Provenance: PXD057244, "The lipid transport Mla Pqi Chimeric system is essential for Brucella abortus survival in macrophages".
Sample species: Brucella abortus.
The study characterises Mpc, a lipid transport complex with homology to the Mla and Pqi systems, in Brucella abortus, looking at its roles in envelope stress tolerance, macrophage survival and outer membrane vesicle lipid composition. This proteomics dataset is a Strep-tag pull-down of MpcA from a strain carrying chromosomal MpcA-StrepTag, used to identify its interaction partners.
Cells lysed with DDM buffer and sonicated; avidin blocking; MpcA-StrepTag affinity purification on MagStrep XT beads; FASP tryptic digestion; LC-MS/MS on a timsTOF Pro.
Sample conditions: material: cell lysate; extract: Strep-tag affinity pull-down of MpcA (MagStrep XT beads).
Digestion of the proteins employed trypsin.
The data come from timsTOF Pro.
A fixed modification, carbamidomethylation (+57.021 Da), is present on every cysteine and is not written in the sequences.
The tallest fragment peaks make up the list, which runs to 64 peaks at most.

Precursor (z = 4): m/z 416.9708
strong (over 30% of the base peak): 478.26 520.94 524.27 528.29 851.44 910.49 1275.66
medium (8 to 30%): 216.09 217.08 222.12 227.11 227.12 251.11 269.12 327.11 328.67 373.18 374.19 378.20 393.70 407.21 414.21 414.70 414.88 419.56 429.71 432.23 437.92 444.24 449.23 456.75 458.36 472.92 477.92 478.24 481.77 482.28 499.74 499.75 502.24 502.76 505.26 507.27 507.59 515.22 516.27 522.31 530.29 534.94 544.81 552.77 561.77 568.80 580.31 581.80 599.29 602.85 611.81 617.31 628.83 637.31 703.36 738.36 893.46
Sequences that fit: {"SERPERPERPQQR": "99%"}
Mods: none
Formula: C67H113N27O23
Precursor error: +2.3 ppm
Share of listed intensity explained: 28%
Bond coverage: 6 of 12
From protein: Basic proline-rich protein (BruAb1_1043, Q57D92)
Protein positions: 307-319
Precursor neutral mass: 1663.854 Da
Residues the ladder does not order: S1-E2, P4-E5, E8-R9, P10-R13
Identified fragments: 217.08 -> b(2), 227.11 -> b(4)-NH3++, 373.18 -> b(3), 378.20 -> b(6)++, 407.21 -> y(6)++, 414.21 -> y(3)-NH3, 528.29 -> y(4), 599.29 -> b(5), 738.36 -> b(6)-NH3, 893.46 -> y(7)-NH3, 910.49 -> y(7), 1275.66 -> y(10)-NH3